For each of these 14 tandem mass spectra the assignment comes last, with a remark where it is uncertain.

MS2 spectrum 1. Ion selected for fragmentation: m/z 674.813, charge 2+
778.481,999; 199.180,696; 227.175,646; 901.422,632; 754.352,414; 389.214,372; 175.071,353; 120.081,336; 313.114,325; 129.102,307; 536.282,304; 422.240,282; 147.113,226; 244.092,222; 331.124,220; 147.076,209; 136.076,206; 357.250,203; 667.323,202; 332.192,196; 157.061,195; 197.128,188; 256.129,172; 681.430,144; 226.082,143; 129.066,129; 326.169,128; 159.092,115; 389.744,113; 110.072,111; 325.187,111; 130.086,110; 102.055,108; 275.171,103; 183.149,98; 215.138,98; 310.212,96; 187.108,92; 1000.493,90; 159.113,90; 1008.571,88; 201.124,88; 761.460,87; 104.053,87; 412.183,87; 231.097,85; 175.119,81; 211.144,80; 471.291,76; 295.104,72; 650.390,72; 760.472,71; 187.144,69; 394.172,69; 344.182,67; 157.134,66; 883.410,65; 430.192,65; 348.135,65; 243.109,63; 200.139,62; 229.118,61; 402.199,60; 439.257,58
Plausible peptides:
1. SSSSVFSMFGGGAK: 0.99
Chemical formula: C58H89N15O20S
Matched intensity: 43%
Species: Neurospora crassa
Explained peaks:
104.053	immonium M
120.081	immonium F
129.102	y1-18
130.086	y1-17
147.076	a2
147.113	y1
157.061	b2-18
175.071	b2
200.139	y2-18
201.124	y2-17
243.109	int. GGGA
244.092	b3-18
275.171	y3
331.124	b4-18
332.192	y4
389.214	y5
430.192	b5-18
536.282	y6
667.323	y7
754.352	y8
883.410	y9-18
901.422	y9
1000.493	y10

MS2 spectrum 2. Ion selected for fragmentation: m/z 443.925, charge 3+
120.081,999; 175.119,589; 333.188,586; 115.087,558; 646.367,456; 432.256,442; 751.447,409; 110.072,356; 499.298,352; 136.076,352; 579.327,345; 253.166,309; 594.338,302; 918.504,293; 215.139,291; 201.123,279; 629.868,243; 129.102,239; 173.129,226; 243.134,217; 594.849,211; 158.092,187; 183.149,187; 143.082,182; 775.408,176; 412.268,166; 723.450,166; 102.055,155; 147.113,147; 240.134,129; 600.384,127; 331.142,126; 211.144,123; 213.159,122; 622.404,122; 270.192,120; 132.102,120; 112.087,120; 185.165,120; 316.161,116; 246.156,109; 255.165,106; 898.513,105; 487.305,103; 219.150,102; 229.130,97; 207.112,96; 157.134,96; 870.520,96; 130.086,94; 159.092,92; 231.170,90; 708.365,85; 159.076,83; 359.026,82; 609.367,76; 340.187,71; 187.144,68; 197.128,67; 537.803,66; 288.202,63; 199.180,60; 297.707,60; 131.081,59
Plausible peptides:
1. AALRPLQ[+0.9840]FVSAR: 0.99
Chemical formula: C60H100N18O16
Matched intensity: 60%
Species: Neurospora crassa
Explained peaks:
112.087	immonium R-17
115.087	a2
120.081	immonium F
131.081	int. SA-28
143.082	b2
158.092	y1-17
159.076	int. SA
175.119	y1
183.149	int. PL-28
211.144	int. PL
215.139	int. LQ[+0.9840]-28
229.130	y2-17
243.134	int. LQ[+0.9840]
246.156	y2
255.165	b5^2
270.192	int. LR
316.161	y3-17
333.188	y3
340.187	int. PLQ[+0.9840]
412.268	b4
432.256	y4
499.298	b9^2
537.803	y9^2
579.327	y5
622.404	b6
629.868	y11^2
708.365	y6
723.450	a7
751.447	b7
870.520	a8
898.513	b8
918.504	y8

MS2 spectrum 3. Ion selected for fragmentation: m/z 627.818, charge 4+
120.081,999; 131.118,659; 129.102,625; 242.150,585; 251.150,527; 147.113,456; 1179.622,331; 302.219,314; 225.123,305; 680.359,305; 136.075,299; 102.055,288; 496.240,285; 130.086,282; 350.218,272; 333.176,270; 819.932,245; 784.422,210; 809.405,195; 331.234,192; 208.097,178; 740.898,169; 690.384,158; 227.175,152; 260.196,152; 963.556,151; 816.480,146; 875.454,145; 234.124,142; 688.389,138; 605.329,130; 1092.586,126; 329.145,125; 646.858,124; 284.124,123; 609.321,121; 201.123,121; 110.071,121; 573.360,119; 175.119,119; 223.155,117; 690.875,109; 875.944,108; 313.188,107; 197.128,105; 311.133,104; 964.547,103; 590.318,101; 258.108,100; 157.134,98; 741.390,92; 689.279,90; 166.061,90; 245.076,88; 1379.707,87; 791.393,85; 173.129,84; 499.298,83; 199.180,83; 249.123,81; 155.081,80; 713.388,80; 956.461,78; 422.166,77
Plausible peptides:
1. LHVFKPADVSNVDEFEALYGEK picked at isotope +1: 0.85
Chemical formula: C115H171N27O36
Matched intensity: 44%
Species: Neurospora crassa
Explained peaks:
102.055	immonium E
110.071	immonium H
120.081	immonium F
129.102	y1-18
130.086	y1-17
136.075	immonium Y
147.113	y1
223.155	a2
251.150	b2
284.124	int. PAD
329.145	int. NVD
333.176	y3
350.218	b3
496.240	y4
609.321	y5
680.359	y6
791.393	y7-18
809.405	y7
956.461	y8

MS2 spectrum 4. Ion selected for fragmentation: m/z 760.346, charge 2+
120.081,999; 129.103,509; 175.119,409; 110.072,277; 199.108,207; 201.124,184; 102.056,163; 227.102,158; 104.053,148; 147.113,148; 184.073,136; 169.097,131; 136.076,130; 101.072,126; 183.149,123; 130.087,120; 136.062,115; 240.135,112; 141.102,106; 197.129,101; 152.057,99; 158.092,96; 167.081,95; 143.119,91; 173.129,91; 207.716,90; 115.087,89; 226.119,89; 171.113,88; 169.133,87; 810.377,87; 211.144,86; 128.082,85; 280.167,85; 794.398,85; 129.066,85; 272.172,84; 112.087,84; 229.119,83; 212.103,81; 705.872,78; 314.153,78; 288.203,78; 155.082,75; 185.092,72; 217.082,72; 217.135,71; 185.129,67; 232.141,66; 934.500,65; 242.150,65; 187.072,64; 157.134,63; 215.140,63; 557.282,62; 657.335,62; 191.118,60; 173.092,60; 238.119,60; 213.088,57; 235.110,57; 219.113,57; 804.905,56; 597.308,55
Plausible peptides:
1. PEEDDIEQFLER: 0.35
Explained peaks:
101.072	immonium Q
102.056	immonium E
112.087	immonium R-17
120.081	immonium F
158.092	y1-17
175.119	y1
199.108	a2
227.102	b2
934.500	y7

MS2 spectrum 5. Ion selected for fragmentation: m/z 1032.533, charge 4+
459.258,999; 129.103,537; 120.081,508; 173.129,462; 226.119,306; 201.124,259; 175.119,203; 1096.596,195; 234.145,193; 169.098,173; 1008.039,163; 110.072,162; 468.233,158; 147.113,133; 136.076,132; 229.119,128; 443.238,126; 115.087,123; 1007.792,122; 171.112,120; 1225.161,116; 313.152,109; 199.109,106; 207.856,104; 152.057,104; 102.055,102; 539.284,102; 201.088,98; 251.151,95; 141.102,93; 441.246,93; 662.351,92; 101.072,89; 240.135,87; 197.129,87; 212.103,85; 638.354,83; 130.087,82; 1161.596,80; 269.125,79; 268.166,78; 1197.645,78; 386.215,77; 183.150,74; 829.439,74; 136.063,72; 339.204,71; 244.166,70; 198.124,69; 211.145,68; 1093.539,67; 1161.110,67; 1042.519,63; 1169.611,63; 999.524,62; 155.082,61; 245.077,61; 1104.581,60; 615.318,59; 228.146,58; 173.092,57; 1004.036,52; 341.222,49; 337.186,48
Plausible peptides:
1. ARGNS[+79.9663]TASTTLPIQQRPATATTNKPNGITPAVAEAVPQSK picked at isotope +2: 0.40
2. ARGNSTAS[+79.9663]TTLPIQQRPATATTNKPNGITPAVAEAVPQSK picked at isotope +2: 0.15
3. ARGNST[+79.9663]ASTTLPIQQRPATATTNKPNGITPAVAEAVPQSK picked at isotope +2: 0.10
4. ARGNSTASTT[+79.9663]LPIQQRPATATTNKPNGITPAVAEAVPQSK picked at isotope +2: 0.10
Explained peaks, assuming the first:
101.072	immonium Q
102.055	immonium E
129.103	y1-18
130.087	y1-17
147.113	y1
173.092	y3-17^2
228.146	b2
234.145	y2
268.166	int. PAV
269.125	int. PNG
313.152	int. PQS
339.204	int. PIQ
441.246	y4-18
459.258	y4
468.233	b5-98
539.284	int. PAVAEA
829.439	y8
1042.519	b11-98
1093.539	b21-18^2
1096.596	y11
1161.110	b23-98^2
1197.645	y12
1225.161	b24-98^2

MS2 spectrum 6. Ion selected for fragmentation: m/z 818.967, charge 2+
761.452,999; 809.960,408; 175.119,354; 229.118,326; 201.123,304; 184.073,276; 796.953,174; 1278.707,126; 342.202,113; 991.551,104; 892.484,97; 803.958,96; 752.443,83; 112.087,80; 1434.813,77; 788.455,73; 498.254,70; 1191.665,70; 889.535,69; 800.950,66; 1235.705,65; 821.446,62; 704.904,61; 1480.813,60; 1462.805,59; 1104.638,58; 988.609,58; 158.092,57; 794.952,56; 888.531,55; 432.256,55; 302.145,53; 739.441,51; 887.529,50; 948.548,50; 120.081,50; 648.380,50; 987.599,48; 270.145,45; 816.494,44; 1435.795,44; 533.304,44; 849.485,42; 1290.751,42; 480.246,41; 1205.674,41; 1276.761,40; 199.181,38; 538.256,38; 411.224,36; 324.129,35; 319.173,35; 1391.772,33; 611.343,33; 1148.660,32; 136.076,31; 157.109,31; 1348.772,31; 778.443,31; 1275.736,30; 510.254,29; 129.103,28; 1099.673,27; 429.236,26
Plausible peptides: no confident match

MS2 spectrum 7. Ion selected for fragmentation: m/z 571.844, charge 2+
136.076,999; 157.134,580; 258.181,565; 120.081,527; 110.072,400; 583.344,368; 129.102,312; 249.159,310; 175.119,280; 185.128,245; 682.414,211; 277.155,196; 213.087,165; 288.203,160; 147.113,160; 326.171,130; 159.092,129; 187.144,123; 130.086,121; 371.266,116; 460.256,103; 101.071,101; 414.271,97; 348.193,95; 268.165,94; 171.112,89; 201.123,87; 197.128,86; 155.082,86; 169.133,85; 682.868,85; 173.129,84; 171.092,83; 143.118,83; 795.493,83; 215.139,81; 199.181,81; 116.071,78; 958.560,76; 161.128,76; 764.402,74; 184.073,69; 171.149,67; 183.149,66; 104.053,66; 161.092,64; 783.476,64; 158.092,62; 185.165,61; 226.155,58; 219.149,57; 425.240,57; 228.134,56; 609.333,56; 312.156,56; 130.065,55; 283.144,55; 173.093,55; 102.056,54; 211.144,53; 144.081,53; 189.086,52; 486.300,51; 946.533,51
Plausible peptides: no reliable match

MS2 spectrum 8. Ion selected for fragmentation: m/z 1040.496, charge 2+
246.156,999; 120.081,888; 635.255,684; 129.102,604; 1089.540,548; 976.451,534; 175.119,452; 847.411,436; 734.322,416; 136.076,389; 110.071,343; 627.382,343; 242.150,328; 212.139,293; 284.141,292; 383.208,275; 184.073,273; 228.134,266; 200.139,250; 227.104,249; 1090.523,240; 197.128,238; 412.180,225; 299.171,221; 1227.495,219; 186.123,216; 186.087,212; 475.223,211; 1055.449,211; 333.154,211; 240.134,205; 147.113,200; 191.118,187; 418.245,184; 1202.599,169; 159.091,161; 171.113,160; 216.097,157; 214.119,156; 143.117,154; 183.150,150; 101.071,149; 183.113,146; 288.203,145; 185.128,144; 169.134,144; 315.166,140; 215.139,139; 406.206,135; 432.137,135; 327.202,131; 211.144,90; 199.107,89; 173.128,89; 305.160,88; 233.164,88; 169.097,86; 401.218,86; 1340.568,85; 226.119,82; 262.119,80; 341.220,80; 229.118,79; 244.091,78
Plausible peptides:
1. AFGGLSDNDIIELVC[+57.0215]GGDAR picked at isotope +1: 0.95
Chemical formula: C87H139N25O32S
Matched intensity: 42%
Species: Neurospora crassa
Explained peaks:
120.081	immonium F
175.119	y1
191.118	a2
228.134	int. GGL
244.091	int. GDA
246.156	y2
262.119	int. FGG
305.160	a4
315.166	int. GGLS
333.154	b4
432.137	int. SDND
475.223	y5
635.255	y6
734.322	y7
847.411	y8
976.451	y9
1089.540	y10
1202.599	y11

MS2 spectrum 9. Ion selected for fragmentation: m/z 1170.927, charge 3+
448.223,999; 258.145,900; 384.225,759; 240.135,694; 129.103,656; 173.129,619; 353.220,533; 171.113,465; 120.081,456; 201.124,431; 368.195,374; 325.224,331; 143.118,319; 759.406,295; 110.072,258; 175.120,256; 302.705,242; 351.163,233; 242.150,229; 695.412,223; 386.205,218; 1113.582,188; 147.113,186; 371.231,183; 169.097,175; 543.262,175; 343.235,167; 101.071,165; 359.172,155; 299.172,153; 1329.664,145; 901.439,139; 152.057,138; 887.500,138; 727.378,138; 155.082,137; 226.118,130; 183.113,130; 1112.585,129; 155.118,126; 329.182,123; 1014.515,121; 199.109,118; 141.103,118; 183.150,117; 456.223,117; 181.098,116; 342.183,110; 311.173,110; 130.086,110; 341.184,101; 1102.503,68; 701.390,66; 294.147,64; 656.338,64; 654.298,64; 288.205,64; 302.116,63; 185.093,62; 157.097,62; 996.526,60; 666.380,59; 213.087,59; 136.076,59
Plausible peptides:
1. GLSIQPPFNSLASSLVSEPSS[+79.9663]PSFIKPTIPGM[+15.9949]K picked at isotope +1: 0.40
2. GLSIQPPFNSLASSLVSEPS[+79.9663]SPSFIKPTIPGM[+15.9949]K picked at isotope +1: 0.20
3. GLSIQPPFNSLASSLVS[+79.9663]EPSSPSFIKPTIPGM[+15.9949]K picked at isotope +1: 0.15
4. GLSIQPPFNSLASSLVSEPSSPS[+79.9663]FIKPTIPGM[+15.9949]K picked at isotope +1: 0.05
Explained peaks, assuming the first:
101.071	immonium Q
120.081	immonium F
129.103	y1-18
130.086	y1-17
143.118	a2
147.113	y1
171.113	b2
240.135	b3-18
258.145	b3
294.147	y2
302.116	int. PGM[+15.9949]
311.173	int. SIQ-18
329.182	int. SIQ
342.183	int. PPF
343.235	a4
353.220	b4-18
359.172	int. PFN
371.231	b4
384.225	y4-64
386.205	int. NSLA
448.223	y4
456.223	int. PPFN
656.338	int. PPFNSL
666.380	y12^2
695.412	y7-64
759.406	y7
887.500	y8

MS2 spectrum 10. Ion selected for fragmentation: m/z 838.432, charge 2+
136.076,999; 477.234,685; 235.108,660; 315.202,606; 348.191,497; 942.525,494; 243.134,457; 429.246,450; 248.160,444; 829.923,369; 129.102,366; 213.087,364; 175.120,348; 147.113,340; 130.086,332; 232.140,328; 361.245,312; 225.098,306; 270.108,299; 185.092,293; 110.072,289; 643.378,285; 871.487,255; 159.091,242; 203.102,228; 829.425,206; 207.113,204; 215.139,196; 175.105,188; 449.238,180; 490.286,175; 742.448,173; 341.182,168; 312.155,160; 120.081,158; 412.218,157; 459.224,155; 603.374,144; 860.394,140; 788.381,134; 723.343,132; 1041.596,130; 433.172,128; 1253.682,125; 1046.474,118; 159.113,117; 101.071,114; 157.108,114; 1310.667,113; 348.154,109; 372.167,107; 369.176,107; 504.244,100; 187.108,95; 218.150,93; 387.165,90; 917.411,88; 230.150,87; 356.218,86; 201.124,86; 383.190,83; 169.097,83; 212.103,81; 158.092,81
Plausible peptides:
1. TTYGPDVAEVTINPAK: 0.99
Chemical formula: C74H118N18O26
Matched intensity: 46%
Species: Neurospora crassa
Explained peaks:
129.102	y1-18
130.086	y1-17
136.076	immonium Y
147.113	y1
175.105	a2
185.092	b2-18
201.124	y2-17
203.102	b2
218.150	y2
270.108	int. GPD
312.155	int. PDV
315.202	y3
348.154	b3-18
369.176	int. GPDV
383.190	int. PDVA
412.218	y4-17
429.246	y4
433.172	int. YGPD
643.378	y6
742.448	y7
829.425	precursor-18^2
829.923	precursor-17^2
871.487	y8
942.525	y9
1041.596	y10
1253.682	y12

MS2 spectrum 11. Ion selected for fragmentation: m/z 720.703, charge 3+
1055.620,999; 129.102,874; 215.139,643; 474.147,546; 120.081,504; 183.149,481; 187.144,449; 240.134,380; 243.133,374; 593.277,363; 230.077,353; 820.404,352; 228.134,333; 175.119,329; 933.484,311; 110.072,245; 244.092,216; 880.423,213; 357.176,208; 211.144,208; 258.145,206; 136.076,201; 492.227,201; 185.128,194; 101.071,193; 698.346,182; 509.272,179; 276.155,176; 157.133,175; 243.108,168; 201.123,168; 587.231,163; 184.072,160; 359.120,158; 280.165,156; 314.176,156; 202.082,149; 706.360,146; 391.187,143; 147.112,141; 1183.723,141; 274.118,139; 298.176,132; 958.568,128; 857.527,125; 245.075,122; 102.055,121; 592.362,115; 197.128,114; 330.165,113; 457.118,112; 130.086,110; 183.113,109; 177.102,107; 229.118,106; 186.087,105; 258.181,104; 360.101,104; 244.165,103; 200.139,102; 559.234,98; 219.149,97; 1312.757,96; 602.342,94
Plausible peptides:
1. NDEDIPISAGTILNITTDEK picked at isotope +1: 0.90
Chemical formula: C91H151N23O37
Matched intensity: 35%
Species: Neurospora crassa
Explained peaks:
102.055	immonium E
129.102	y1-18
130.086	y1-17
147.112	y1
202.082	a2
230.077	b2
258.145	y2-18
276.155	y2
280.165	int. PIS-18
298.176	int. PIS
359.120	b3
360.101	int. DED
391.187	y3
457.118	b4-17
474.147	b4
492.227	y4
559.234	a5
587.231	b5
593.277	y5
706.360	y6
820.404	y7
933.484	y8

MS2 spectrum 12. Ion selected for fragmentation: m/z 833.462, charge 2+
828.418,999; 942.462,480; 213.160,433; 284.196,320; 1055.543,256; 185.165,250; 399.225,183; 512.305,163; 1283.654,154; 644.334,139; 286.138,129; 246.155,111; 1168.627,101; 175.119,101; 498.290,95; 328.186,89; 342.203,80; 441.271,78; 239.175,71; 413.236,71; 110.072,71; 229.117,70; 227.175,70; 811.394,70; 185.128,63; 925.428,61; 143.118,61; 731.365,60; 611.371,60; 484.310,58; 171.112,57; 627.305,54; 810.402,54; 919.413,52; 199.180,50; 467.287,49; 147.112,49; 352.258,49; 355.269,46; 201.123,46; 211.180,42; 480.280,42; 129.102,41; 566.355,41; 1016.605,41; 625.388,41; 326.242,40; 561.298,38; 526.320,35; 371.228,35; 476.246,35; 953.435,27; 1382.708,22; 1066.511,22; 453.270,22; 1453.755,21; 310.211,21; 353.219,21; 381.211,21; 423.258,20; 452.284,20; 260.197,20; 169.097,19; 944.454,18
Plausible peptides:
1. VLAVDLLNPSPASE[+14.0157]AR: 0.85
Chemical formula: C73H124N20O24
Matched intensity: 79%
Species: Neurospora crassa
Explained peaks:
143.118	int. AV-28
169.097	int. PA
171.112	int. AV
175.119	y1
185.128	int. LA
185.165	a2
199.180	int. LL-28
201.123	int. DL-28
213.160	b2
227.175	int. LL
229.117	int. DL
246.155	y2
284.196	b3
286.138	int. AVD
328.186	int. VDL
342.203	int. DLL
399.225	int. LAVD
441.271	int. VDLL
476.246	y4
480.280	b5-18
498.290	b5
611.371	b6
627.305	y6-17
644.334	y6
731.365	y7
810.402	y8-18
811.394	y8-17
828.418	y8
925.428	y9-17
942.462	y9
1055.543	y10
1168.627	y11
1283.654	y12
1453.755	y14

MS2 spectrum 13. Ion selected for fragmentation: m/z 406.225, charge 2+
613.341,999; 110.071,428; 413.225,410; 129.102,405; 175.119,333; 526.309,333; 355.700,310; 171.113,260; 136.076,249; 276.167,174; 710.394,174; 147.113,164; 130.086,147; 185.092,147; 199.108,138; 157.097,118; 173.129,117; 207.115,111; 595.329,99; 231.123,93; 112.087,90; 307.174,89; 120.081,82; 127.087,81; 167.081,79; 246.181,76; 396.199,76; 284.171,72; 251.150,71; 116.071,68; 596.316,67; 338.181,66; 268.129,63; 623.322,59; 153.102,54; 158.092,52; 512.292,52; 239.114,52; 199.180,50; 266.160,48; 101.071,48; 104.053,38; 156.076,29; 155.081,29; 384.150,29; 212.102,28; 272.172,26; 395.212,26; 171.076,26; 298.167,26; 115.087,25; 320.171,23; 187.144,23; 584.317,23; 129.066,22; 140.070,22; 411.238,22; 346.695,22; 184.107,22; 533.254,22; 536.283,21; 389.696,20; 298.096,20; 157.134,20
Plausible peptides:
1. TPSLHTR: 0.99
Chemical formula: C34H58N12O11
Matched intensity: 66%
Species: Neurospora crassa
Explained peaks:
110.071	immonium H
112.087	immonium R-17
157.097	int. PS-28
158.092	y1-17
167.081	int. PS-18
171.113	a2
175.119	y1
185.092	int. PS
199.108	b2
239.114	int. HT
251.150	int. LH
268.129	b3-18
276.167	y2
298.167	y5-18^2
307.174	y5^2
320.171	int. SLH-18
338.181	int. SLH
346.695	y6-18^2
355.700	y6^2
395.212	y3-18
396.199	y3-17
413.225	y3
526.309	y4
536.283	b5
595.329	y5-18
596.316	y5-17
613.341	y5
710.394	y6

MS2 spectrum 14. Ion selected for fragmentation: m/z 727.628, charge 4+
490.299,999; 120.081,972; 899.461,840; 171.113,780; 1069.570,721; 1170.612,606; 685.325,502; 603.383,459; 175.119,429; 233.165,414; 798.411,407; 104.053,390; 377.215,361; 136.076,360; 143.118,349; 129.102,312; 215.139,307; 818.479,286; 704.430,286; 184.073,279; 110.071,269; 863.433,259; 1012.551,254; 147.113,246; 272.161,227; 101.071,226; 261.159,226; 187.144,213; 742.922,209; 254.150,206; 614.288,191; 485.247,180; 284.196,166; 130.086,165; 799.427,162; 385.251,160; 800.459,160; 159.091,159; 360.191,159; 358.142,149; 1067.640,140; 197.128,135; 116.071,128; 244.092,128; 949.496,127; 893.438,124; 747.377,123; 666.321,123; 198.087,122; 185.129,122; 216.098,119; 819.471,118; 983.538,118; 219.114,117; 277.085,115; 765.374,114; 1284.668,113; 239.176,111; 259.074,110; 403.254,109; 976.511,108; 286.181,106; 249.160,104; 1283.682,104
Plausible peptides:
1. FLEMVLMLTADHGPAVSGAM[+15.9949]NTIITTR picked at isotope +2: 0.45
2. FLEM[+15.9949]VLMLTADHGPAVSGAMNTIITTR picked at isotope +2: 0.20
3. FLEMVLM[+15.9949]LTADHGPAVSGAMNTIITTR picked at isotope +2: 0.20
Species: Neurospora crassa
Explained peaks, assuming the first:
104.053	immonium M
110.071	immonium H
120.081	immonium F
175.119	y1
198.087	int. SGA-18
216.098	int. SGA
233.165	a2
261.159	b2
360.191	y3-17
377.215	y3
490.299	y4
603.383	y5
704.430	y6
800.459	y7-18
818.479	y7
863.433	b16^2

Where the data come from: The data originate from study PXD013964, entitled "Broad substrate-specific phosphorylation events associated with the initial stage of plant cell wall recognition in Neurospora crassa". Taxon: Neurospora crassa. Enzymatic digestion was performed using trypsin. Mass spectrometer: Q Exactive.